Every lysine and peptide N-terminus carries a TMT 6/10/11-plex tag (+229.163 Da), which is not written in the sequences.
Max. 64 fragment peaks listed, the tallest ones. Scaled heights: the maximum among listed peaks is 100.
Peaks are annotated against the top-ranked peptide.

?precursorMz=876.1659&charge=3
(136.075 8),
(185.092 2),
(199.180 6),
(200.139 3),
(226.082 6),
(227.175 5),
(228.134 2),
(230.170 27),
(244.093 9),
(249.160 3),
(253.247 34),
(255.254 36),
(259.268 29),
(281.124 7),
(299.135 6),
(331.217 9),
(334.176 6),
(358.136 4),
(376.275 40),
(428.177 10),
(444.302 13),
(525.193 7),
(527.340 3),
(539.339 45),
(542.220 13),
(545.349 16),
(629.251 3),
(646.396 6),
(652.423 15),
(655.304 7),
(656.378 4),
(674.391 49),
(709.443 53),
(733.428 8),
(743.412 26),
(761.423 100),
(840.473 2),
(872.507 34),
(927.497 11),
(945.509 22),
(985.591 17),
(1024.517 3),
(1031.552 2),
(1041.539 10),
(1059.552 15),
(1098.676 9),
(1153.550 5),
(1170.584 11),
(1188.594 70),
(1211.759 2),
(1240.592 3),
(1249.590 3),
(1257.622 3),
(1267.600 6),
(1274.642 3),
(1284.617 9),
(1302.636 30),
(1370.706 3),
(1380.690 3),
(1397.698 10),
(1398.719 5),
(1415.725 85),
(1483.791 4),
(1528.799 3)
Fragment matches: 376.275 = y(1) +K, 539.339 = y(2) +Y, 652.423 = y(3) +L, 709.443 = y(4) +G, 872.507 = y(5) +Y, 985.591 = y(6) +L, 1098.676 = y(7) +I, 1211.759 = y(8) +L, 331.217 = b(1) +T, 444.302 = b(2) +L, 545.349 = b(3) +T, 674.391 = b(4) +E, 761.423 = b(5) +S, 945.509 = b(7) +PS, 1059.552 = b(8) +N, 1188.594 = b(9) +E, 1302.636 = b(10) +N, 1415.725 = b(11) +L, 1528.799 = b(12) +L, 527.340 = b(3)-H2O, 656.378 = b(4)-H2O, 743.412 = b(5)-H2O, 840.473 = b(6)-H2O, 927.497 = b(7)-H2O, 1041.539 = b(8)-H2O, 1170.584 = b(9)-H2O, 1284.617 = b(10)-H2O, 1397.698 = b(11)-H2O, 646.396 = a(4), 733.428 = a(5), 1031.552 = a(8), 1274.642 = a(10), 185.092 = SP internal, 199.180 = LL-CO internal, 200.139 = NL-CO internal, 226.082 = NE-H2O internal, 227.175 = LL internal, 228.134 = NL internal, 244.093 = NE internal, 281.124 = PSN-H2O internal, 299.135 = PSN internal, 334.176 = LYG internal, 358.136 = NEN internal, 428.177 = PSNE internal, 542.220 = PSNEN internal, 655.304 = PSNENL internal, 136.075 = Imm-Y, 230.170 = cleaved tag
What it could be:
#1 TLTESPSNENLLILYGLYK (confidence 0.99)
PTMs: only the fixed ones; Formula: C115[13C]8H198N24[15N]2O36; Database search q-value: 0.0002; Protein's organism: Pisum sativum; Measured neutral mass: 2625.476 Da; Residues the ladder does not order: P6-S7

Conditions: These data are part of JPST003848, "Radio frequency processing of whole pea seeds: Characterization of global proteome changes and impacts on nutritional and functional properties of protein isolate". The sample was prepared from Lathyrus oleraceus subsp. oleraceus. The sample: material: seed protein isolate. Proteins were proteolysed with trypsin. Mass spectrometer: Q Exactive.